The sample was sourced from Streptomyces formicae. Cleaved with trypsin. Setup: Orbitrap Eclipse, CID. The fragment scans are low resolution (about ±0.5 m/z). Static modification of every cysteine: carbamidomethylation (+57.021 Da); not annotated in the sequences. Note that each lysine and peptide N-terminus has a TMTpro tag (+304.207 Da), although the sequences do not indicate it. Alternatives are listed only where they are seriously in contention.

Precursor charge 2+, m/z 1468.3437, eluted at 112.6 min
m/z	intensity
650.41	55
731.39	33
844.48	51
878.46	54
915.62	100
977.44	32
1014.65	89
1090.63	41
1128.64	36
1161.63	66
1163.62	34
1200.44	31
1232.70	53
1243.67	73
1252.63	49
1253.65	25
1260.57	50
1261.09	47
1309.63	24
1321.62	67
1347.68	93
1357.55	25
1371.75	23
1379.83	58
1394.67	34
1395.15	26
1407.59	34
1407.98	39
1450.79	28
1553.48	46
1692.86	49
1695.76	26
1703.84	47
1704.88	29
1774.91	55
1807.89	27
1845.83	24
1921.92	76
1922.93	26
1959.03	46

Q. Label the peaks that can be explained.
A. y3 +AQK = 650.41; y5 +EV = 878.46; y6 +V = 977.44; y7 +L = 1090.63; y8 +A = 1161.63; y9 +A = 1232.70; y10 +F = 1379.83; y11 +A = 1450.79; y13 +QN = 1692.86; y14 +D = 1807.89; y15 +N = 1921.92; b4 = 731.39; b5 +L = 844.48; b6 +A = 915.62; b7 +V = 1014.65; b8 +N = 1128.64; b9 +D = 1243.67; b10 +Q = 1371.75; b13 +NAF = 1703.84; b14 +A = 1774.91; b15 +A = 1845.83; b16 +L = 1959.03; b13 isotope = 1704.88; y15 isotope = 1922.93

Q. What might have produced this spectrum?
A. ILAELAVNDQNAFAALVEVAQK
Estimated confidence: almost certain

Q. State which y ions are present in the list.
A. y3, y5, y6, y7, y8, y9, y10, y11, y13, y14 and y15.